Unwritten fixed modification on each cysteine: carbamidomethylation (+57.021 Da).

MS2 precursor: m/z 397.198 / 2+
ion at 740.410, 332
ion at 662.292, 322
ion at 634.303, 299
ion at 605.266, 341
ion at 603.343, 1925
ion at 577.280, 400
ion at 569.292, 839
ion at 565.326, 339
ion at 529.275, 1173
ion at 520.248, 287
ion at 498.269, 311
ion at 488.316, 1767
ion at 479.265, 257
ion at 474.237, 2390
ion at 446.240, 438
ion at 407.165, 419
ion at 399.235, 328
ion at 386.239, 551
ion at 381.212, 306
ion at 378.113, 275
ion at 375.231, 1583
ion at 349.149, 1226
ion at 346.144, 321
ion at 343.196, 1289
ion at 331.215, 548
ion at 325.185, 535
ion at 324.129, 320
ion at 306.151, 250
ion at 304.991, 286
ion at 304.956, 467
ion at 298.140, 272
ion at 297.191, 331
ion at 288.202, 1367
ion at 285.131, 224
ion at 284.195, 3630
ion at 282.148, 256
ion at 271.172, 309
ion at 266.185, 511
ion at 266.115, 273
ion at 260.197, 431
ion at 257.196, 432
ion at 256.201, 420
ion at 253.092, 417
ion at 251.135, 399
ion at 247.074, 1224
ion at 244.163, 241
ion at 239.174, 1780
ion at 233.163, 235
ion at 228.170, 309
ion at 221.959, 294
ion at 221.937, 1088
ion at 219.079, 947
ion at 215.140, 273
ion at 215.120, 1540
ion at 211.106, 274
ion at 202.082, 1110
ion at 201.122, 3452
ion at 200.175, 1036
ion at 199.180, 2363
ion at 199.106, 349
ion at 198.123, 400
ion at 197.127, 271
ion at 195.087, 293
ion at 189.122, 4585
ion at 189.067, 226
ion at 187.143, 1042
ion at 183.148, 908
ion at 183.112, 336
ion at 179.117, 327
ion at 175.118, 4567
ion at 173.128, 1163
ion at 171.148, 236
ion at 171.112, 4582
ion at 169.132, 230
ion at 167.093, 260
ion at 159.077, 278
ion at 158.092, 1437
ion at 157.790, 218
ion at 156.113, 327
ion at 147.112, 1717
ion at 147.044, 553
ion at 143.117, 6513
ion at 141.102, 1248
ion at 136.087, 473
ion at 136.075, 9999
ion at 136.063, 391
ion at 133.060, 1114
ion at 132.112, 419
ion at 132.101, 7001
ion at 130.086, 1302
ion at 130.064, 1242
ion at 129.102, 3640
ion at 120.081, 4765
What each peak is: y1 at 132.10; y2 at 189.12; b2 at 228.17; b3 at 343.20; b4 at 474.24; b6 at 662.29; y2-H2O at 171.11; b3-H2O at 325.19; a2 at 200.18; a4 at 446.24; a6 at 634.30
Call: KVDMMGL [near certain, 98%]
Elemental formula: C33H60N8O10S2
Calculated mass: 792.3874 Da
Share of listed intensity explained: 21%
Bond coverage: 5 of 6
From protein: HAUS augmin-like complex subunit 1 (Haus1, Q8BHX1)
Protein's organism: Mus musculus
Observed mass: 792.381 Da
Order taken from the database: K1-V2

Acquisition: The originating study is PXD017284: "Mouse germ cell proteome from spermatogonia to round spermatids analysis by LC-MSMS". The sample originates from Mus musculus. Conditions of this sample: material: male germ cells; fraction: fraction 2. Cleavage enzyme: trypsin. MS2 spectra: HCD, acquired on Q Exactive HF.